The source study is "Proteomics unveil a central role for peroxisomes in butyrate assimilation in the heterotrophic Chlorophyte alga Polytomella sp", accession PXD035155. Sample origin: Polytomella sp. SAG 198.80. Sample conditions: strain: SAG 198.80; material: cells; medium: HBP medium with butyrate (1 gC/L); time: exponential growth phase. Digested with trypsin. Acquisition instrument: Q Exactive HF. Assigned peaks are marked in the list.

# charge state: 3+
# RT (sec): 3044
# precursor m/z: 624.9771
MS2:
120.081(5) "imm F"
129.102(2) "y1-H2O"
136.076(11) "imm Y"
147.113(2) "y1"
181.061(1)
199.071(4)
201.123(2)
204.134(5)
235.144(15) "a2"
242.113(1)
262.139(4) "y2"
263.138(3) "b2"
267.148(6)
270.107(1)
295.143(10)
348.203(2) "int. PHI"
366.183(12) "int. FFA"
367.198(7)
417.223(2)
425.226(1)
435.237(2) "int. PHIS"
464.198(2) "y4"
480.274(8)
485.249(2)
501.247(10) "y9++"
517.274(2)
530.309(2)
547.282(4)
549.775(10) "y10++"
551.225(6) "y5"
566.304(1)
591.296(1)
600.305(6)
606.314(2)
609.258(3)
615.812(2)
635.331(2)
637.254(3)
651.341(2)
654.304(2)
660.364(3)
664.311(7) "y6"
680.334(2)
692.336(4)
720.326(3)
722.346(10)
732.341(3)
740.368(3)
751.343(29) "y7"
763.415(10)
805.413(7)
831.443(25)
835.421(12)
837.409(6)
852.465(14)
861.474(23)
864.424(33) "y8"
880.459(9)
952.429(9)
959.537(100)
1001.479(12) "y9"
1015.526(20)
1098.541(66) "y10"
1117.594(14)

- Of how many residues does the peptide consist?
  It has 16 residues.

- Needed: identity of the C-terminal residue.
  Residue: lysine (K).

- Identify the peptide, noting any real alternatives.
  {"YVFFAFPHISISSDDK": "high"}

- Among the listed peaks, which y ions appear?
  y1, y2, y4, y5, y6, y7, y8, y9 and y10.

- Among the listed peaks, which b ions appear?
  b2.

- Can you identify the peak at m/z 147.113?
  At m/z 147.113 the ion is y1, which denotes the last residue (K), charge 1+.

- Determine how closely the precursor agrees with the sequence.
  Theoretical m/z = 624.9771, thus error = 0.0 ppm.